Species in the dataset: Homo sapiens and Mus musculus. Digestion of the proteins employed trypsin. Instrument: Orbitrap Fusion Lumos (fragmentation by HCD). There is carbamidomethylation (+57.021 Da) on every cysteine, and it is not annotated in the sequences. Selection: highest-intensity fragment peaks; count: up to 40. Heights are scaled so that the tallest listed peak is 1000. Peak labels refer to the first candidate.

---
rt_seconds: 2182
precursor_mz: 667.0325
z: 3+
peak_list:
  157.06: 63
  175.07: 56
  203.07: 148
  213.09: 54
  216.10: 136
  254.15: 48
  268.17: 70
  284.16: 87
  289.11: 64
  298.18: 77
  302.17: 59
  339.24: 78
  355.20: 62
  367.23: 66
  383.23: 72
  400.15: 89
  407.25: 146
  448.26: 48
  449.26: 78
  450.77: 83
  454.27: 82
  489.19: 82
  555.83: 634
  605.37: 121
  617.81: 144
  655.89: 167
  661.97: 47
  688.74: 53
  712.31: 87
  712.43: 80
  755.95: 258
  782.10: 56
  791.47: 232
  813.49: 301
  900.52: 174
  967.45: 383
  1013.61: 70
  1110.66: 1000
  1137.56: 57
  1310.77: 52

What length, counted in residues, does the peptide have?
A total of 19 residues.

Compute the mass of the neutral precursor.
1998.076 Da, from (m/z − 1.00728) × 3.

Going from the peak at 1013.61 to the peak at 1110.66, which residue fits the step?
Spacing 97.05 -> proline (P), residue mass 97.05.

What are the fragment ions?
y7 (813.49), y7++ (407.25), y8 +S (900.52), y8++ (450.77), y9 +L (1013.61), y10 +P (1110.66), y10++ (555.83), y11++ +V (605.37), y12 +T (1310.77), y12++ (655.89), y13++ +L (712.43), y14++ +S (755.95), y15++ +A (791.47), b2 +SD (203.07), b5 +SQA (489.19), b4-H2O (400.15), a2 (175.07), SQ internal (216.10), SLT-H2O internal (284.16), TVP internal (298.18), SLT internal (302.17)

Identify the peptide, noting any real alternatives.
SDSQASLTVPLSPQVVRSK
Probability: 99%
Alternatives: none
Likely interfering peptide: VPGLPMSDQYVK, 2+, precursor 667.34. Ions: b3 (254.15), b4 (367.23), y8 (967.45), y10 (1137.56)